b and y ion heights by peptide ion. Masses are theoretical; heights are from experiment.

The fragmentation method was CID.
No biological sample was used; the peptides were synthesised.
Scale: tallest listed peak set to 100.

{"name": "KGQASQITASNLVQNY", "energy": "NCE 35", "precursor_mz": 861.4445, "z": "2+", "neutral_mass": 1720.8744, "msms": {"296.124": [9, "y2"], "314.182": [1, "b3"], "385.219": [3, "b4"], "424.183": [23, "y3"], "472.251": [3, "b5"], "523.251": [10, "y4"], "543.781": [2, "b11++"], "600.310": [20, "b6"], "600.323": [20, "b12++"], "636.335": [3, "y5"], "649.857": [11, "b13++"], "713.394": [63, "b7"], "750.378": [8, "y6"], "770.908": [65, "b15++"], "814.442": [23, "b8"], "837.410": [25, "y7"], "885.479": [39, "b9"], "908.447": [14, "y8"], "972.511": [14, "b10"], "1009.495": [33, "y9"], "1086.554": [10, "b11"], "1122.579": [8, "y10"], "1199.638": [37, "b12"], "1250.638": [2, "y11"], "1298.706": [100, "b13"], "1337.670": [4, "y12"], "1408.707": [1, "y13"], "1426.765": [26, "b14"], "1536.765": [1, "y14"], "1593.787": [1, "y15"]}}

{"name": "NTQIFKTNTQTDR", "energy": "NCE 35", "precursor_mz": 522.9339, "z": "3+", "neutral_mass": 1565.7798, "msms": {"175.119": [5, "y1"], "196.100": [1, "y3++"], "216.098": [16, "b2"], "260.130": [1, "y4++"], "290.146": [1, "y2"], "310.654": [4, "y5++"], "344.156": [11, "b3"], "366.706": [1, "b6++"], "367.675": [2, "y6++"], "391.194": [11, "y3"], "417.229": [1, "b7++"], "418.199": [6, "y7++"], "457.241": [24, "b4"], "474.251": [10, "b8++"], "482.246": [18, "y8++"], "519.252": [1, "y4"], "524.775": [1, "b9++"], "555.781": [78, "y9++"], "588.804": [4, "b10++"], "604.309": [9, "b5"], "612.323": [84, "y10++"], "620.300": [8, "y5"], "639.328": [1, "b11++"], "676.352": [100, "y11++"], "696.841": [1, "b12++"], "726.876": [3, "y12++"], "732.404": [19, "b6"], "734.343": [3, "y6"], "833.452": [2, "b7"], "835.390": [3, "y7"], "947.495": [2, "b8"], "963.485": [1, "y8"], "1048.542": [1, "b9"], "1110.554": [1, "y9"]}}

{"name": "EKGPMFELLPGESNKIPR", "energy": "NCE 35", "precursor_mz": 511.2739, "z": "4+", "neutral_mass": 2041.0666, "msms": {"158.087": [1, "b3++"], "175.119": [2, "y1"], "193.132": [1, "y3++"], "209.803": [1, "y5+++"], "257.179": [1, "y4++"], "258.145": [3, "b2"], "272.133": [5, "b5++"], "272.172": [5, "y2"], "281.828": [1, "y7+++"], "314.200": [1, "y5++"], "315.166": [1, "b3"], "333.186": [100, "y9+++"], "345.668": [5, "b6++"], "357.716": [3, "y6++"], "370.880": [33, "y10+++"], "385.256": [5, "y3"], "408.575": [9, "y11+++"], "410.189": [13, "b7++"], "412.219": [2, "b4"], "422.238": [3, "y7++"], "450.749": [15, "y8++"], "451.589": [11, "y12+++"], "466.731": [27, "b8++"], "513.351": [1, "y4"], "523.273": [51, "b9++"], "543.260": [8, "b5"], "544.292": [4, "y14+++"], "553.280": [2, "b15+++"], "571.799": [3, "b10++"], "576.643": [4, "y15+++"], "595.650": [14, "y16+++"], "600.310": [5, "b11++"], "612.359": [89, "y11++"], "627.394": [2, "y5"], "638.349": [6, "y17+++"], "676.880": [47, "y12++"], "690.328": [8, "b6"], "708.347": [1, "b13++"], "714.426": [2, "y6"], "750.414": [11, "y13++"], "765.369": [1, "b14++"], "819.371": [8, "b7"], "829.416": [1, "b15++"], "843.468": [1, "y7"], "864.461": [1, "y15++"], "885.958": [1, "b16++"], "900.490": [1, "y8"], "932.455": [10, "b8"], "934.485": [2, "b17++"], "997.543": [1, "y9"], "1045.539": [6, "b9"], "1110.627": [1, "y10"]}}

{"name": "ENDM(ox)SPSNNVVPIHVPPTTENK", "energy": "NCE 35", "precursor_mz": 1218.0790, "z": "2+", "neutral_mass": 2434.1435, "msms": {"390.198": [1, "y3"], "592.294": [2, "y5"], "593.187": [1, "b5"], "616.835": [1, "y11++"], "666.370": [1, "y12++"], "689.346": [6, "y6"], "690.240": [1, "b6"], "772.925": [2, "y14++"], "775.849": [2, "b14++"], "786.399": [100, "y7"], "825.383": [2, "b15++"], "829.947": [1, "y15++"], "873.463": [4, "y16++"], "885.468": [8, "y8"], "891.315": [4, "b8"], "921.989": [10, "y17++"], "922.436": [10, "b17++"], "965.505": [2, "y18++"], "1005.358": [7, "b9"], "1022.527": [17, "y9"], "1023.483": [3, "b19++"], "1039.023": [21, "y19++"], "1088.005": [8, "b20++"], "1096.536": [14, "y20++"], "1104.426": [5, "b10"], "1135.611": [3, "y10"], "1145.026": [10, "b21++"], "1153.558": [19, "y21++"], "1203.495": [17, "b11"], "1232.663": [70, "y11"], "1331.732": [9, "y12"], "1413.631": [2, "b13"], "1430.800": [4, "y13"], "1544.843": [3, "y14"], "1550.690": [10, "b14"], "1649.759": [58, "b15"], "1658.886": [2, "y15"], "1746.812": [1, "b16"], "1842.971": [8, "y17"], "1930.003": [1, "y18"]}}

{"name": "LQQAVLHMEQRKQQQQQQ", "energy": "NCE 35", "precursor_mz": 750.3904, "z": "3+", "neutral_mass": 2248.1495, "msms": {"242.150": [5, "b2"], "275.135": [1, "y2"], "370.208": [3, "b3"], "403.194": [1, "y3"], "441.246": [2, "b4"], "458.236": [1, "y7++"], "461.252": [1, "b8++"], "531.252": [1, "y4"], "536.286": [1, "y8++"], "540.314": [2, "b5"], "600.316": [6, "y9++"], "653.398": [5, "b6"], "659.311": [3, "y5"], "664.837": [24, "y10++"], "667.854": [1, "b11++"], "730.357": [6, "y11++"], "731.901": [3, "b12++"], "787.369": [3, "y6"], "790.457": [4, "b7"], "795.930": [3, "b13++"], "798.887": [22, "y12++"], "855.429": [29, "y13++"], "859.960": [5, "b14++"], "904.963": [24, "y14++"], "915.464": [4, "y7"], "921.497": [1, "b8"], "923.989": [9, "b15++"], "940.481": [44, "y15++"], "988.018": [21, "b16++"], "1004.511": [100, "y16++"], "1050.540": [4, "b9"], "1052.047": [19, "b17++"], "1068.540": [2, "y17++"], "1071.565": [1, "y8"], "1178.599": [1, "b10"], "1199.624": [1, "y9"], "1328.667": [1, "y10"], "1334.700": [1, "b11"], "1459.707": [1, "y11"], "1462.795": [1, "b12"], "1590.853": [1, "b13"], "1596.766": [1, "y12"]}}

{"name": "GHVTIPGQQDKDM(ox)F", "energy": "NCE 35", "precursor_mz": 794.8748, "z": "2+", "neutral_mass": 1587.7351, "msms": {"294.156": [5, "b3"], "313.122": [1, "y2"], "395.204": [3, "b4"], "428.149": [1, "y3"], "508.288": [14, "b5"], "517.257": [1, "b10++"], "541.235": [2, "y9++"], "556.244": [2, "y4"], "605.341": [1, "b6"], "648.300": [1, "y11++"], "671.271": [2, "y5"], "697.835": [7, "y12++"], "712.335": [13, "b13++"], "766.364": [3, "y13++"], "918.479": [2, "b9"], "984.409": [3, "y8"], "1033.506": [2, "b10"], "1081.462": [100, "y9"], "1161.601": [2, "b11"], "1194.546": [7, "y10"], "1276.628": [2, "b12"], "1295.594": [8, "y11"], "1394.662": [4, "y12"]}}

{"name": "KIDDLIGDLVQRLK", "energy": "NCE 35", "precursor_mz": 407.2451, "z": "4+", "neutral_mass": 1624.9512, "msms": {"147.113": [1, "y1"], "236.624": [1, "b4++"], "242.186": [1, "b2"], "252.841": [1, "y6+++"], "260.197": [1, "y2"], "272.682": [1, "y4++"], "293.166": [4, "b5++"], "310.191": [5, "y8+++"], "322.216": [1, "y5++"], "347.885": [28, "y9+++"], "349.708": [19, "b6++"], "357.213": [1, "b3"], "378.758": [9, "y6++"], "385.580": [2, "y10+++"], "416.298": [1, "y3"], "423.922": [1, "y11+++"], "436.272": [4, "y7++"], "456.261": [1, "b12+++"], "462.265": [1, "y12+++"], "464.782": [100, "y8++"], "472.240": [14, "b4"], "492.274": [1, "b9++"], "499.959": [1, "y13+++"], "521.324": [32, "y9++"], "544.357": [1, "y4"], "577.866": [1, "y10++"], "585.324": [42, "b5"], "635.380": [1, "y11++"], "698.408": [1, "b6"], "756.509": [1, "y6"], "870.457": [1, "b8"]}}

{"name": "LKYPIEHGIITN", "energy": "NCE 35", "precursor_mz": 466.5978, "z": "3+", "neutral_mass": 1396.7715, "msms": {"133.061": [2, "y1"], "234.108": [9, "y2"], "242.186": [1, "b2"], "251.655": [1, "b4++"], "308.197": [1, "b5++"], "347.193": [3, "y3"], "372.718": [1, "b6++"], "392.203": [1, "y7++"], "405.250": [1, "b3"], "448.745": [2, "y8++"], "460.277": [1, "y4"], "469.758": [1, "b8++"], "497.272": [1, "y9++"], "502.302": [1, "b4"], "517.298": [1, "y5"], "526.300": [18, "b9++"], "578.803": [2, "y10++"], "582.842": [55, "b10++"], "615.386": [1, "b5"], "633.366": [100, "b11++"], "654.357": [1, "y6"], "744.429": [1, "b6"], "783.400": [1, "y7"], "881.488": [1, "b7"], "938.509": [1, "b8"], "1051.594": [1, "b9"]}}

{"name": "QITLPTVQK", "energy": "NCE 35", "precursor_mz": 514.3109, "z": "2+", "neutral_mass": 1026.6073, "msms": {"147.113": [1, "y1"], "238.147": [1, "y4++"], "242.150": [5, "b2"], "275.171": [1, "y2"], "286.674": [1, "y5++"], "343.198": [2, "b3"], "343.216": [2, "y6++"], "374.240": [1, "y3"], "393.740": [7, "y7++"], "450.282": [1, "y8++"], "456.282": [1, "b4"], "475.287": [2, "y4"], "553.334": [1, "b5"], "572.340": [100, "y5"], "654.382": [1, "b6"], "685.424": [5, "y6"], "753.451": [1, "b7"], "786.472": [19, "y7"], "881.509": [1, "b8"], "899.556": [1, "y8"]}}

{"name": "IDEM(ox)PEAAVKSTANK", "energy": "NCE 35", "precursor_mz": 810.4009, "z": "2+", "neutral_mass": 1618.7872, "msms": {"229.118": [1, "b2"], "261.156": [2, "y2"], "332.193": [3, "y3"], "358.161": [8, "b3"], "374.222": [5, "y7++"], "409.740": [1, "y8++"], "433.241": [4, "y4"], "445.259": [1, "y9++"], "505.196": [15, "b4"], "509.780": [1, "y10++"], "520.273": [20, "y5"], "558.306": [18, "y11++"], "594.284": [1, "b11++"], "602.249": [1, "b5"], "631.824": [16, "y12++"], "644.808": [1, "b12++"], "648.367": [20, "y6"], "680.327": [2, "b13++"], "696.345": [68, "y13++"], "731.292": [4, "b6"], "737.348": [3, "b14++"], "747.436": [15, "y7"], "753.859": [15, "y14++"], "818.473": [12, "y8"], "873.366": [6, "b8"], "889.510": [14, "y9"], "972.434": [10, "b9"], "1018.553": [4, "y10"], "1100.529": [3, "b10"], "1115.605": [100, "y11"], "1187.561": [1, "b11"], "1262.641": [2, "y12"], "1288.609": [1, "b12"], "1359.646": [3, "b13"], "1391.683": [1, "y13"], "1473.689": [3, "b14"], "1506.710": [1, "y14"]}}